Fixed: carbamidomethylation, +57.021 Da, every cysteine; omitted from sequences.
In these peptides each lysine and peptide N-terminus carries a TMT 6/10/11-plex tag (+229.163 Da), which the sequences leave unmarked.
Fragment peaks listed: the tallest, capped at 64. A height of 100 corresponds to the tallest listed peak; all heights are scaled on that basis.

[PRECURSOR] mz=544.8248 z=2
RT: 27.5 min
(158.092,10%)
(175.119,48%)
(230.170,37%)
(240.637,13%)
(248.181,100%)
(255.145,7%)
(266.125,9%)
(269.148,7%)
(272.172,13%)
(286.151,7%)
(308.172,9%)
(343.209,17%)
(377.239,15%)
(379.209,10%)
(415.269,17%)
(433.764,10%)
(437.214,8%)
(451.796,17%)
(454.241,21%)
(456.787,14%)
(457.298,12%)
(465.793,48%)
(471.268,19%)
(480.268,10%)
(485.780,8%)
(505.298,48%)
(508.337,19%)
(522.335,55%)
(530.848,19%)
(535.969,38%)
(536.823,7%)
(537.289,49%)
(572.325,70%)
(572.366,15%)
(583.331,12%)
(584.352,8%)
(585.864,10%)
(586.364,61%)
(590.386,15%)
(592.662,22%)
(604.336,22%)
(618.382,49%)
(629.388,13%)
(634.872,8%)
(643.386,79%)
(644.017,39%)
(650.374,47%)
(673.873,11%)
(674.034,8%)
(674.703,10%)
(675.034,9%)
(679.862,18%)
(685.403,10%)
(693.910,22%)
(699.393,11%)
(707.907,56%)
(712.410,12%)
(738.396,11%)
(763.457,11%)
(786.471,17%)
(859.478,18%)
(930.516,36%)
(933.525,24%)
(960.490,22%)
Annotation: 175.119: y1 +R, 471.268: y4 +PAQ, 584.352: y5 +I, 712.410: y6 +Q, 377.239: b1 +F, 505.298: b2 +Q, 618.382: b3 +I, 786.471: b5 +PA, 158.092: y1-NH3, 286.151: y2-NH3, 454.241: y4-NH3, 590.386: a3, 230.170: tag ion
Proposed sequence: FQIPAQR (95%)
PTMs: only the fixed ones; Formula: C47[13C]4H82N13[15N]O12; Error: +0.9 ppm; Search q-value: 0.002; Source protein: Phytanoyl-CoA hydroxylase-interacting protein (Phyhip, Q568Z9); Species: Rattus norvegicus; Measured neutral mass: 1087.635 Da; Order not shown by the fragments: P4-A5

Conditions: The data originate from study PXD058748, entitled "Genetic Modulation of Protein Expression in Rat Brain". Species of origin: Rattus norvegicus. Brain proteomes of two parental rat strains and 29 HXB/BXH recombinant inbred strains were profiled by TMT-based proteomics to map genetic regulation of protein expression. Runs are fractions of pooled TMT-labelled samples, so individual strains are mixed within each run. The sample: material: whole brain. Digest: trypsin. Fragmentation was carried out by HCD, with Orbitrap Fusion as the instrument.